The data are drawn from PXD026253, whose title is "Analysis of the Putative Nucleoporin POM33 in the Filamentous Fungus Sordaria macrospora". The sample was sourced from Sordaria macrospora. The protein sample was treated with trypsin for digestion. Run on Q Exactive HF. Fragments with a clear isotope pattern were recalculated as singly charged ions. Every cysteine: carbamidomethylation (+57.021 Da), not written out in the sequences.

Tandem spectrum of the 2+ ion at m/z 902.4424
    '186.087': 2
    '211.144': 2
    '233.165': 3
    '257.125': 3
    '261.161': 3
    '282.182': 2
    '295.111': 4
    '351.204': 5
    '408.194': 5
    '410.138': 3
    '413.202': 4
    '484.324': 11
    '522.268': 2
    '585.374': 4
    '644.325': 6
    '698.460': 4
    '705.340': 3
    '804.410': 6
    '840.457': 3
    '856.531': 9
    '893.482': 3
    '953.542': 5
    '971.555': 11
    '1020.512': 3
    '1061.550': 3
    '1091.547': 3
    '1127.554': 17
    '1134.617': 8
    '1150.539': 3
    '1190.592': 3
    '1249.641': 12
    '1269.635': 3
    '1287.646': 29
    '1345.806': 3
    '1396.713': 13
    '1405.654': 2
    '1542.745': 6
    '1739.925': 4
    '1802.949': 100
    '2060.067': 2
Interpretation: LFM[Oxidation]FDYDGTLTPIVR, probability 90%
Elemental formula: C84H126N18O24S
Calculated monoisotopic mass: 1802.8913 Da
Bond coverage: 9 of 14
Protein's organism: Sordaria macrospora
Residues the ladder does not order: L1-F2, G8-T9, P12-R15
Peak identities:
* 233.165 = a2
* 261.161 = b2
* 408.194 = b3
* 410.138 = internal M[Oxidation]FD
* 484.324 = y4
* 585.374 = y5
* 698.460 = y6
* 856.531 = y8
* 953.542 = y9-18
* 971.555 = y9
* 1134.617 = y10
* 1249.641 = y11
* 1396.713 = y12